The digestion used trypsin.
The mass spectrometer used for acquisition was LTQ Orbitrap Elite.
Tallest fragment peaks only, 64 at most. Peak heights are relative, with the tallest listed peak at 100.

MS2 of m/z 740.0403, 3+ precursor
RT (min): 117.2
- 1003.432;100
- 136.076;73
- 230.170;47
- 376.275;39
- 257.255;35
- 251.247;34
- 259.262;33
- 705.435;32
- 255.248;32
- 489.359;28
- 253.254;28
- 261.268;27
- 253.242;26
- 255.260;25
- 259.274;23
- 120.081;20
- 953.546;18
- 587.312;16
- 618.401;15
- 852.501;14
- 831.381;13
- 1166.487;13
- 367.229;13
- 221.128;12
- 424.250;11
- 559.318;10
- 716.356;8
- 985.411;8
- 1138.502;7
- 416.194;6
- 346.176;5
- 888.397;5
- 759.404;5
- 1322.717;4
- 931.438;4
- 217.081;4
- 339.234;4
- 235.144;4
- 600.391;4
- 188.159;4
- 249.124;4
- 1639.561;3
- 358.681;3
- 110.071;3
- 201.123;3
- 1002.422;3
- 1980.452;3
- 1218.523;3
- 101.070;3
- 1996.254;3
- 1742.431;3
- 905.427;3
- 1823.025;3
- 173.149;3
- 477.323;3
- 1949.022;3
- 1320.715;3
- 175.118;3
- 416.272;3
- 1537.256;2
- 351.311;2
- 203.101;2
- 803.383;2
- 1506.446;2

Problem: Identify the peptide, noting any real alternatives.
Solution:
1. (+229.16)-HGYEDGDYVTFSEIK(+229.16) (prob. 0.99)

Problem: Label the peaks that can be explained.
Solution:
110.071 → immonium H
120.081 → immonium F
136.076 → immonium Y
201.123 → int(VT)
217.081 → int(SE)
221.128 → int(TF-CO)
230.170 → tag ion
249.124 → int(TF)
339.234 → a(1)
358.681 → b(4)^2
367.229 → b(1)
376.275 → y(1)
416.194 → b(5)^2
424.250 → b(2)
489.359 → y(2)
559.318 → a(3)
587.312 → b(3)
600.391 → y(3)-H2O
618.401 → y(3)
705.435 → y(4)
716.356 → b(4)
803.383 → a(5)
831.381 → b(5)
852.501 → y(5)
888.397 → b(6)
953.546 → y(6)
985.411 → b(7)-H2O
1003.432 → b(7)
1138.502 → a(8)
1166.487 → b(8)

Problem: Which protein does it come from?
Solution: E1 ubiquitin-activating enzyme (MGAL_10B049942, A0A8B6GA17), residues 230 to 244.

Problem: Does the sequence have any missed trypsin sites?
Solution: No site was missed.

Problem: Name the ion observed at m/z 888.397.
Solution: Ion b(6) is the peak at m/z 888.397: the first 6 residues (HGYEDG), charge 1+.